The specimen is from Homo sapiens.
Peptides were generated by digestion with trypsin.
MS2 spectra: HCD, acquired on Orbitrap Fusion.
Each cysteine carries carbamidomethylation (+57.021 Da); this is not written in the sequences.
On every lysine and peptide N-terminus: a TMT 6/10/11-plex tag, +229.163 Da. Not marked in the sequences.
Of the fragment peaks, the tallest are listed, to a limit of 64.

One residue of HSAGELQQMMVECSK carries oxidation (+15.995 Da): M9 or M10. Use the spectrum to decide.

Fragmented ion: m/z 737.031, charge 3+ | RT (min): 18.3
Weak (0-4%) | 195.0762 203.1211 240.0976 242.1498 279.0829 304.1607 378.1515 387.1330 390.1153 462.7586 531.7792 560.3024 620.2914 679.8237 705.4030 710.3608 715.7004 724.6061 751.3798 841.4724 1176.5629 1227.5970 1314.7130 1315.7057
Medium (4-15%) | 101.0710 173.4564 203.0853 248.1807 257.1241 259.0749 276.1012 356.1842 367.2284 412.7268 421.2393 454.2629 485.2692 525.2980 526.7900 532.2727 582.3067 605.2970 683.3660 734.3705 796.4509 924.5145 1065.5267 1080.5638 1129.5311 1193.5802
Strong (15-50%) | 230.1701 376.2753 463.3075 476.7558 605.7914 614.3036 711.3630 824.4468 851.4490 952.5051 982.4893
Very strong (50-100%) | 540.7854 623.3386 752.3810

Position of the modification: M9. Written out: HSAGELQQM(ox)MVECSK. b9++ at 614.3036, y6+ at 982.4893 and b9+ at 1227.5970 will fit M9 but will not fit M10.

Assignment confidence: secure, 99%
Fragment ions:
| m/z | ion |
|---|---|
| 101.0710 | Imm-Q |
| 230.1701 | whole tag |
| 242.1498 | internal-LQ |
| 257.1241 | internal-QQ |
| 276.1012 | internal-QM(ox) |
| 279.0829 | internal-M(ox)M |
| 356.1842 | b5++ |
| 367.2284 | b1+ |
| 376.2753 | y1+ |
| 378.1515 | internal-M(ox)MV |
| 412.7268 | b6++ |
| 454.2629 | b2+ |
| 463.3075 | y2+ |
| 476.7558 | b7++ |
| 525.2980 | b3+ |
| 531.7792 | b8-H2O++ |
| 532.2727 | b8-NH3++ |
| 540.7854 | b8++ |
| 605.2970 | b9-H2O++ |
| 605.7914 | b9-NH3++ |
| 614.3036 | b9++ |
| 620.2914 | y8-H2O++ |
| 623.3386 | y3+ |
| 679.8237 | b10++ |
| 683.3660 | a5+ |
| 711.3630 | b5+ |
| 715.7004 | p-CH4SO+++ |
| 734.3705 | y4-H2O+ |
| 752.3810 | y4+ |
| 796.4509 | a6+ |
| 824.4468 | b6+ |
| 851.4490 | y5+ |
| 924.5145 | a7+ |
| 952.5051 | b7+ |
| 982.4893 | y6+ |
| 1065.5267 | y7-CH4SO+ |
| 1080.5638 | b8+ |
| 1129.5311 | y7+ |
| 1193.5802 | y8-CH4SO+ |
| 1227.5970 | b9+ |